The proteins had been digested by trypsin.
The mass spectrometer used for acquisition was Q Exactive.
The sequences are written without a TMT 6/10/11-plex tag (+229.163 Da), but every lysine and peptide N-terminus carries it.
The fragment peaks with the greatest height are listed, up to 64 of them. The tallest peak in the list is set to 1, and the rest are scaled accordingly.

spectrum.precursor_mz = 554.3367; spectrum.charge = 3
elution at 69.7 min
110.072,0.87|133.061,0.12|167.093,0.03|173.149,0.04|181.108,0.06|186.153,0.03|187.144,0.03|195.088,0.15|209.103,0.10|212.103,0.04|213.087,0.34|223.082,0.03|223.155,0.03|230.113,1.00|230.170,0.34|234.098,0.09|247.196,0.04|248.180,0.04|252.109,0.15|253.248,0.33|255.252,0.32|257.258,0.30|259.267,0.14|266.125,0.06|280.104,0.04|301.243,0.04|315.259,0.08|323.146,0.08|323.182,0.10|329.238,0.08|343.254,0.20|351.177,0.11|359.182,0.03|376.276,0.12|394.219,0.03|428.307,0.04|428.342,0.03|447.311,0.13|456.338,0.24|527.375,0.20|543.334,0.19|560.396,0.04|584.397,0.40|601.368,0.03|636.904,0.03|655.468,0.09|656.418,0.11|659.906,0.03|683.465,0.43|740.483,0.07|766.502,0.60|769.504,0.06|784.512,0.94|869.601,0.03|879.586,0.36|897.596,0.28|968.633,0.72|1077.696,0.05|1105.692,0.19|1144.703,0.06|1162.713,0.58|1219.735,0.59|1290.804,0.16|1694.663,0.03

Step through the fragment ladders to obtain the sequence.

Precursor m/z 554.3367 at 3+ works out to 1659.988 Da neutral mass.

b-ion series, N-terminus onward, starting at 1.007 (a proton):
b1 343.254: +342.247 = L/I with the terminal +229.16
b2 456.338: +113.084 = L/I
b3 527.375: +71.037 = A
b4 584.397: +57.022 = G
b5 683.465: +99.068 = V
b6 784.512: +101.047 = T
b7 897.596: +113.084 = L/I
b8 968.633: +71.037 = A
b9 1105.692: +137.059 = H
b10 1162.713: +57.021 = G
b11 1219.735: +57.022 = G
Subtracting water and the last b ion from MH+: 423.25 = a gap that this step does not resolve

Together the steps give LLAGVTLAHGG{423.25}, with each open stretch written as its mass. Mass does not tell L from I, so L stands for either.

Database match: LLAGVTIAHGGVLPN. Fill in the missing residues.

The gap of 423.25 is VLPN, calculated 423.248.
The whole peptide comes to 1659.987 Da, against 1659.988 measured.

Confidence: firm, 99%
What each peak is: 133.061 = y_1, 230.113 = y_2, 343.254 = b_1, 456.338 = b_2, 527.375 = b_3, 584.397 = b_4, 683.465 = b_5, 784.512 = b_6, 897.596 = b_7, 968.633 = b_8, 1105.692 = b_9, 1162.713 = b_10, 1219.735 = b_11, 659.906 = b_12^2+, 212.103 = y_2-H2O, 213.087 = y_2-NH3, 766.502 = b_6-H2O, 879.586 = b_7-H2O, 1144.703 = b_10-H2O, 601.368 = b_11-H2O^2+, 315.259 = a_1, 428.342 = a_2, 655.468 = a_5, 869.601 = a_7, 1077.696 = a_9, 167.093 = internal HG-CO, 181.108 = internal AH-CO, 195.088 = internal HG, 209.103 = internal AH, 252.109 = internal HGG, 266.125 = internal AHG, 323.146 = internal AHGG, 351.177 = internal HGGV, 110.072 = Imm-H, 230.170 = tag ion